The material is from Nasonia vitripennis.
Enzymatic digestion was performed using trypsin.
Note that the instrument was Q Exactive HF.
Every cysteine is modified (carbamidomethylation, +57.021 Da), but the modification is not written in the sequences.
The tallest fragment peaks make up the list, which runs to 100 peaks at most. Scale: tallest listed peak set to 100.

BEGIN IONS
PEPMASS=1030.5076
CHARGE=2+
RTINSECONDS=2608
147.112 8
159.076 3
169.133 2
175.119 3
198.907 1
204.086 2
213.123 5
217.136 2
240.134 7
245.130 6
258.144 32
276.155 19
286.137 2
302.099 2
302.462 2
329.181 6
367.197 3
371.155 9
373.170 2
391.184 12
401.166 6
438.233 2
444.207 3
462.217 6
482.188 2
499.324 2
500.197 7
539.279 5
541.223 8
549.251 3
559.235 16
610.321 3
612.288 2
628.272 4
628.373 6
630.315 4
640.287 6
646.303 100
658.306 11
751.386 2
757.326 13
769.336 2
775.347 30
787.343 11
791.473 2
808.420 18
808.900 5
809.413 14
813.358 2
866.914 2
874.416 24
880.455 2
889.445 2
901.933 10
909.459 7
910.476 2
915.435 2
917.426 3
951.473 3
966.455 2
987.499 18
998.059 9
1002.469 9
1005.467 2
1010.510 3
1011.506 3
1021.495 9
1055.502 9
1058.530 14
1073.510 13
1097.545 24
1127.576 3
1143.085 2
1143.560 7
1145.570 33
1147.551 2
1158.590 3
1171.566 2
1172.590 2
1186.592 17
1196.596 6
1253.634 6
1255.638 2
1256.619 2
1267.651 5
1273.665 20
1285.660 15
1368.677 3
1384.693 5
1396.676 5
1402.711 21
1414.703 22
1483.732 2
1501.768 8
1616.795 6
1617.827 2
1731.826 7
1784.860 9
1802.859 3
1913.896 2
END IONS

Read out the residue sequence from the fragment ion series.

Charge 2+ and m/z 1030.5076 put the neutral mass of the precursor at 2059.001 Da.

Reading from the C-terminal end, the y series starts at water plus a proton (19.018):
y1 147.112: +128.094 = K
y2 276.155: +129.043 = E
y3 391.184: +115.029 = D
y4 462.217: +71.033 = A
y5 549.251: +87.034 = S
y6 646.303: +97.052 = P
y7 775.347: +129.044 = E
y8 874.416: +99.069 = V
y9 987.499: +113.083 = L/I
y10 1058.530: +71.031 = A
y11 1145.570: +87.040 = S
y12 1273.665: +128.095 = K
y13 1402.711: +129.046 = E
y14 1501.768: +99.057 = V
y15 1616.795: +115.027 = D
y16 1731.826: +115.031 = D
y17 1802.859: +71.033 = A
MH+ minus the last y ion: 257.15 = a gap that fits E + K, or R + T (order open)

Reading the b ions from the N-terminus, with a proton (1.007) as the start:
b2 159.076: +158.069 = a gap that fits A + S, or G + T (order open)
b3 258.144: +99.068 = V
b4 329.181: +71.037 = A
b5 444.207: +115.026 = D
b6 559.235: +115.028 = D
b7 658.306: +99.071 = V
b8 787.343: +129.037 = E
b9 915.435: +128.092 = K
b10 1002.469: +87.034 = S
b11 1073.510: +71.041 = A
b12 1186.592: +113.082 = L/I
b13 1285.660: +99.068 = V
b14 1414.703: +129.043 = E
b(n) 1784.860: +370.157 = a stretch of undetermined residues
b(n) 1913.896: +129.036 = E
From the last b ion up to MH+ less water: 128.10 = K

These singly charged ions give only part of the sequence: [158.069 Da]VADDVEKSALVEPSADEK. Leu and Ile weigh the same, so both are written L.

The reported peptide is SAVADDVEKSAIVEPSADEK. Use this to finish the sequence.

158.069 Da is SA, whose residues add up to 158.069.
The peptide's calculated mass is 2058.996 Da.

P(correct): 99%
Peak identities: [(147.11, "y1"), (159.08, "b2"), (240.13, "b3-H2O"), (258.14, "b3"), (276.16, "y2"), (286.14, "int VAD"), (302.10, "int ADD"), (329.18, "b4"), (371.16, "int PSAD"), (373.17, "y3-H2O"), (391.18, "y3"), (401.17, "int VADD"), (444.21, "b5"), (462.22, "y4"), (500.20, "int PSADE"), (541.22, "b6-H2O"), (549.25, "y5"), (559.24, "b6"), (640.29, "b7-H2O"), (646.30, "y6"), (658.31, "b7"), (751.39, "y14++"), (757.33, "y7-H2O"), (769.34, "b8-H2O"), (775.35, "y7"), (787.34, "b8"), (808.90, "y15++"), (874.42, "y8"), (901.93, "y17++"), (915.44, "b9"), (951.47, "y18++"), (987.50, "y9"), (1002.47, "b10"), (1021.50, "precursor-H2O++"), (1055.50, "b11-H2O"), (1058.53, "y10"), (1073.51, "b11"), (1145.57, "y11"), (1158.59, "a12"), (1186.59, "b12"), (1255.64, "y12-H2O"), (1256.62, "y12-NH3"), (1267.65, "b13-H2O"), (1273.67, "y12"), (1285.66, "b13"), (1384.69, "y13-H2O"), (1396.68, "b14-H2O"), (1402.71, "y13"), (1414.70, "b14"), (1501.77, "y14"), (1616.80, "y15"), (1731.83, "y16"), (1784.86, "b18"), (1802.86, "y17"), (1913.90, "b19")]